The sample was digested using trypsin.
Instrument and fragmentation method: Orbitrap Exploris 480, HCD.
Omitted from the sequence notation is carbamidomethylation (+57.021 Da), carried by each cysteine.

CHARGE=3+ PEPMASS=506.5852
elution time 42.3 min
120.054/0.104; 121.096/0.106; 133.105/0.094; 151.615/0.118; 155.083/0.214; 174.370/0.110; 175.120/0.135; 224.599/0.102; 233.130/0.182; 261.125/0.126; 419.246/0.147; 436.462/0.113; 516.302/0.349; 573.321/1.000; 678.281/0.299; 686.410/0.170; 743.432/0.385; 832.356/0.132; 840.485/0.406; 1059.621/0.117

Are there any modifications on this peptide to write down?
No, none to report.

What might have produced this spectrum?
PYSSNEPGIGPLMR 99%

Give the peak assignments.
155.083 internal PG, 175.120 y1, 233.130 a2, 261.125 b2, 419.246 y3, 516.302 y4, 573.321 y5, 678.281 b6, 686.410 y6, 743.432 y7, 832.356 b8, 840.485 y8

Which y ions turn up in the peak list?
y1, y3, y4, y5, y6, y7 and y8.

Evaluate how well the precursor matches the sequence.
Calc. m/z 506.5854, error -0.4 ppm.

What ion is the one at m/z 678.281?
The peak at m/z 678.281 is the ion b6, which here means the first 6 residues (PYSSNE), charge 1+.

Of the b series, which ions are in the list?
b2, b6 and b8.